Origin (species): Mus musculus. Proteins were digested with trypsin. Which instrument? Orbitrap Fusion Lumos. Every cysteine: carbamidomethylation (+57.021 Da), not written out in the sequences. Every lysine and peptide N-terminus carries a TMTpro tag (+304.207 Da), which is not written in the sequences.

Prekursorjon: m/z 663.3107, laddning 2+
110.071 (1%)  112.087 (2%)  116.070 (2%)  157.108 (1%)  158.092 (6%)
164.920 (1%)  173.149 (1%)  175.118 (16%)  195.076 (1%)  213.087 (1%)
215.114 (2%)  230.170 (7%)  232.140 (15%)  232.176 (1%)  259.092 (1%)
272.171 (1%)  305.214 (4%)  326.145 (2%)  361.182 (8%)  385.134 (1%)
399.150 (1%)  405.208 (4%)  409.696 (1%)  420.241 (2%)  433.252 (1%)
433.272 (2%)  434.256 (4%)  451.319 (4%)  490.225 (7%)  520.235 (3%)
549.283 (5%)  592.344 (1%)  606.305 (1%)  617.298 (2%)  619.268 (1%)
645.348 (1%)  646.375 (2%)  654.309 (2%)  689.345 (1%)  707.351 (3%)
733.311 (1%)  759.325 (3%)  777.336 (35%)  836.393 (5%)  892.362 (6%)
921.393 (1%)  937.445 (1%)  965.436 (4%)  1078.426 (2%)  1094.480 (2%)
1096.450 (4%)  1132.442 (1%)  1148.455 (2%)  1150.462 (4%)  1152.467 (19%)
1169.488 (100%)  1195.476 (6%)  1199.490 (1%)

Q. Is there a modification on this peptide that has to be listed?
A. No, there is none to report.

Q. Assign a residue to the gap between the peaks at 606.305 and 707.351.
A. The distance between the peaks is 101.046, which fits the residue mass of threonine (T), 101.048.

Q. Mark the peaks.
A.
  777.336 y7
  175.118 y1
  232.140 y2
  361.182 y3
  490.225 y4
  158.092 y1-NH3
  892.362 y8
  836.393 b5
  549.283 b2
  965.436 b6
  434.256 b1
  305.214 cleaved tag
  707.351 b4
  759.325 y7-H2O
  215.114 y2-NH3
  654.309 precursor-H2O++
  112.087 immonium R-NH3
  1094.480 b7
  606.305 b3
  689.345 b4-H2O
  937.445 a6
  157.108 y1-H2O
  619.268 y5

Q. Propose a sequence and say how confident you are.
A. EDGTEEEGR [99%]

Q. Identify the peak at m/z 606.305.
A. m/z 606.305 = b3; the first 3 residues (EDG), charge 1+.